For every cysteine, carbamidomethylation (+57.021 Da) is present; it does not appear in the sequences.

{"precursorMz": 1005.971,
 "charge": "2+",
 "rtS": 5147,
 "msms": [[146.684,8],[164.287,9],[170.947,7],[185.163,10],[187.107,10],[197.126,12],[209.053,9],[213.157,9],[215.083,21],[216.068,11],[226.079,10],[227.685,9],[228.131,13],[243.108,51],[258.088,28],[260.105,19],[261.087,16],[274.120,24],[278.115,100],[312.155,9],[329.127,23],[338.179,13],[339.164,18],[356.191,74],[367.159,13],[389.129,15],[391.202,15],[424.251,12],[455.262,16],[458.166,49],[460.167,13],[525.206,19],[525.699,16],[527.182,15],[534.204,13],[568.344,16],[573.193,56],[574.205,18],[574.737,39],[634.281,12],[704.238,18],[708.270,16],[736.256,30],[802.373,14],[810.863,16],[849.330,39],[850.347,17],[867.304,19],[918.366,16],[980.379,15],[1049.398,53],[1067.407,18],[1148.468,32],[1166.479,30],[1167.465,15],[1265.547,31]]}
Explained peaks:
260.11	y2-H2O
278.12	y2
329.13	int PCA
356.19	int LNQ
389.13	b3
391.20	y3
455.26	int VLNQ
458.17	int PCAE
460.17	b4
573.19	int PCAED
704.24	b6
736.26	int PCAEDY
867.30	b7
980.38	b8
1049.40	b9-H2O
1067.41	b9
1148.47	b10-H2O
1166.48	b10
1265.55	b11
Sequence: MPCAEDYLSVVLNQLCV (prob. 99%)
Modified residues: only the fixed ones | Molecular formula: C86H139N21O28S3 | Intensity explained: 51% | Protein match: Albumin (ALB, P02768) | Residues: 470-486 | Species: Homo sapiens | Cleavage: one end was not made by the enzyme | Residues the ladder does not order: M1-C3, E5-D6, L12-Q14, C16-V17

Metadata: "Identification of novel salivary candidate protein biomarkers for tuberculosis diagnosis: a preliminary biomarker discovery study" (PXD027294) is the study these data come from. Derived from Homo sapiens. Saliva from people presenting with symptoms suggestive of tuberculosis was profiled by label-free shotgun proteomics to find candidate diagnostic protein biomarkers. Eleven confirmed TB cases were age-matched with eleven patients with other respiratory diseases, and pooled TB and non-TB samples were also run. The sample: material: saliva. The enzyme used for digestion was trypsin. Fragmentation: HCD; instrument: Q Exactive.